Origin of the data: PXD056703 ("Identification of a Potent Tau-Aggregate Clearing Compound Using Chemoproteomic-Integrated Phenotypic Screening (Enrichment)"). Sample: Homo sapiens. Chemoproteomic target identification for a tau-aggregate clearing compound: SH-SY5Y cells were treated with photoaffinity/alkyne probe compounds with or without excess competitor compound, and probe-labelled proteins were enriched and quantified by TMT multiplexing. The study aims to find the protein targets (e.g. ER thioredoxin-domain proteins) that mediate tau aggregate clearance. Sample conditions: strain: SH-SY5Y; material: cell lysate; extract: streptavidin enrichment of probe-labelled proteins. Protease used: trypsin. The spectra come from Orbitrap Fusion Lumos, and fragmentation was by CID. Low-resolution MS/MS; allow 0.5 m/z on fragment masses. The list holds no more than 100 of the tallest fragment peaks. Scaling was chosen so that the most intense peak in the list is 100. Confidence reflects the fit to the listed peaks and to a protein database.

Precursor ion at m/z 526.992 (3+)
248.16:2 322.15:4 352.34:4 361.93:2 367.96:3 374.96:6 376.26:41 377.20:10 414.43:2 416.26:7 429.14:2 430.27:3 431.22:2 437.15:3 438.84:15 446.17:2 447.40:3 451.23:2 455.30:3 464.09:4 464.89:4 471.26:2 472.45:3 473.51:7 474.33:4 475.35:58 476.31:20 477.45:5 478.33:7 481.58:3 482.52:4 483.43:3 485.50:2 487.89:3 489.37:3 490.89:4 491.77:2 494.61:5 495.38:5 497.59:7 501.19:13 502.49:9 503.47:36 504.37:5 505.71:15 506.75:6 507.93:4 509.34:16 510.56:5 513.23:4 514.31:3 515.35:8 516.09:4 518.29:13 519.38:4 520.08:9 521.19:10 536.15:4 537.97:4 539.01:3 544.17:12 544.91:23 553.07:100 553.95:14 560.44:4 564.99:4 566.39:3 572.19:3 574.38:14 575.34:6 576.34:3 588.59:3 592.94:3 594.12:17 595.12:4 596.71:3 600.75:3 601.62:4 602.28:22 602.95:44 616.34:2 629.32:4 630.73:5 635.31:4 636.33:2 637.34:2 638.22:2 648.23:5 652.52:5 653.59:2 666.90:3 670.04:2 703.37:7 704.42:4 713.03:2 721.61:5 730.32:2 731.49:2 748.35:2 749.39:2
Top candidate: K[TMT6plex]YNLQEVVK[TMT6plex], moderate, 80%; alternatively [TMT6plex]-KYNLQEVVK[TMT6plex], very weak, 5%
Localization is not certain.
Species: Homo sapiens
Ions assigned (first sequence):
376.26  y(1)+
377.20  y(1)+ isotope
438.84  b(5)++
475.35  y(2)+
476.31  y(2)+ isotope
503.47  b(6)++
553.07  b(7)++
574.38  y(3)+
575.34  y(3)+ isotope
602.28  b(8)++ or y(8)-H2O++
635.31  b(3)+